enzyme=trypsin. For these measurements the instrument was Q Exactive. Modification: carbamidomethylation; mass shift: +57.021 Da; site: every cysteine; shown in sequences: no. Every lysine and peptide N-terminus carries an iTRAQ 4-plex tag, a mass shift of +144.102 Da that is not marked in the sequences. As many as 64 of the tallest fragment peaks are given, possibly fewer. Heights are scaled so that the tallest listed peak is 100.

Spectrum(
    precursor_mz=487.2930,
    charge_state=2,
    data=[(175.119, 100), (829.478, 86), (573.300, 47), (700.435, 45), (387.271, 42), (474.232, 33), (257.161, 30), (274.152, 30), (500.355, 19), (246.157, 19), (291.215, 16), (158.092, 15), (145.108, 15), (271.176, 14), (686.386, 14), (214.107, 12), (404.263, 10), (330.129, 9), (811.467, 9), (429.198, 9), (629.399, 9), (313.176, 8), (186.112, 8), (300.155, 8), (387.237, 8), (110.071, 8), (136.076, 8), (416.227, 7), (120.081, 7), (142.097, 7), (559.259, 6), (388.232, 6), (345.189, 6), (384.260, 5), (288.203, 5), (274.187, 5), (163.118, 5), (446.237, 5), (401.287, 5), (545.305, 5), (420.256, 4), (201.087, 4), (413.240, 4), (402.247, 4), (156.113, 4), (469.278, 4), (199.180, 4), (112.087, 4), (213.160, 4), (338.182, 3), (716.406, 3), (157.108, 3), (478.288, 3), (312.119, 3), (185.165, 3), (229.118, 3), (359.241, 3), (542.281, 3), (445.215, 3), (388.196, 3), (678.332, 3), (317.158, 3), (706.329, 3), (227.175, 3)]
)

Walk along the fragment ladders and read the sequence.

The precursor's neutral mass is 972.571 Da, given m/z 487.2930 and charge 2+.

The y-ion series, read from the C-terminus, with a start of 19.018 (water plus a proton):
y1 175.119: +156.101 = R
y2 288.203: +113.084 = L/I
y3 401.287: +113.084 = L/I
y4 500.355: +99.068 = V
y5 629.399: +129.044 = E
y6 700.435: +71.036 = A
From the final y ion to the whole peptide (MH+): 273.14 = E with the terminal +144.10

b series, N-terminal residue first, counted from a proton (1.007):
b1 274.152: +273.145 = E with the terminal +144.10
b2 345.189: +71.037 = A
b3 474.232: +129.043 = E
b4 573.300: +99.068 = V
b5 686.386: +113.086 = L/I
End of the b ladder to MH+ - H2O: 269.18 = tentatively L/I + R, order unknown

matched_peptide = EAEVIIR; calculated_mass = 972.573 Da. The mass differences alone cannot distinguish L from I.

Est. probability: 99%
Annotated peaks: 175.119 y1 | 573.300 b4 | 700.435 y6 | 474.232 b3 | 274.152 b1 | 500.355 y4 | 246.157 a1 | 158.092 y1-NH3 | 145.108 intact tag | 271.176 y2-NH3 | 686.386 b5 | 629.399 y5 | 300.155 internal AEV | 345.189 b2 | 384.260 y3-NH3 | 288.203 y2 | 446.237 a3 | 401.287 y3 | 545.305 a4 | 201.087 internal AE | 413.240 internal AEVI | 199.180 internal II-CO | 112.087 immonium R-NH3 | 213.160 internal VI | 157.108 y1-H2O | 478.288 precursor-H2O^2 | 185.165 internal VI-CO | 229.118 internal EV | 227.175 internal II